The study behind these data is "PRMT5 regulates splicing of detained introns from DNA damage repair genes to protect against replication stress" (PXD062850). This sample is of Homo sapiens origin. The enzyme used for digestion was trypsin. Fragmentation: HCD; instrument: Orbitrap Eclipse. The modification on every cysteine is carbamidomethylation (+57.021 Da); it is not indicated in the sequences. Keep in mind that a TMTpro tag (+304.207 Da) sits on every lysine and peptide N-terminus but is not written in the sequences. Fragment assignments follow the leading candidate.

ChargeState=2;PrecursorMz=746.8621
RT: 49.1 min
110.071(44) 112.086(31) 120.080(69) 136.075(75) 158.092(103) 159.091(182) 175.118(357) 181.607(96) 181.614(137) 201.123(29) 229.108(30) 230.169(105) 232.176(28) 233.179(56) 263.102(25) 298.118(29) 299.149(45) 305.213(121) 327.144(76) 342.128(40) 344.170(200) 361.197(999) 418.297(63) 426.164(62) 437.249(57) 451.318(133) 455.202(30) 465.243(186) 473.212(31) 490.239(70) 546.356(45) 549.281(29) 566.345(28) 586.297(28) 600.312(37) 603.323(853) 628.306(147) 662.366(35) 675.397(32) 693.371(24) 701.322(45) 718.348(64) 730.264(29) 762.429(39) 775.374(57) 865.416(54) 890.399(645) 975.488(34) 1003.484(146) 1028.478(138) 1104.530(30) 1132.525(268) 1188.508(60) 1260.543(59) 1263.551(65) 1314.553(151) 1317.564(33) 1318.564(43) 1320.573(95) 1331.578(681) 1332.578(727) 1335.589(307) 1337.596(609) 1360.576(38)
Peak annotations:
| m/z | ion |
|---|---|
| 175.118 | y1 |
| 361.197 | y2 |
| 490.239 | y3 |
| 603.323 | y4 |
| 718.348 | y5 |
| 865.416 | y6 |
| 1028.478 | y7 |
| 465.243 | b1 |
| 628.306 | b2 |
| 775.374 | b3 |
| 890.399 | b4 |
| 1003.484 | b5 |
| 1132.525 | b6 |
| 158.092 | y1-NH3 |
| 344.170 | y2-NH3 |
| 473.212 | y3-NH3 |
| 586.297 | y4-NH3 |
| 701.322 | y5-NH3 |
| 437.249 | a1 |
| 600.312 | a2 |
| 975.488 | a5 |
| 1104.530 | a6 |
| 263.102 | internal FD |
| 426.164 | internal YFD |
| 112.086 | immonium R-NH3 |
| 120.080 | immonium F |
| 136.075 | immonium Y |
| 159.091 | immonium W |
| 305.213 | intact tag |
Peptide candidates: {"CYFDIEWR": 0.99}
Calculated monoisotopic mass: 1491.7141 Da; Mass error: -3.0 ppm; Intensity explained: 56%; Cleavages seen: 7 of 7; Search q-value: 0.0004; Source protein: Fascin (FSCN1, Q16658); Termini: one end was not made by the enzyme; Stretches of unproven order: none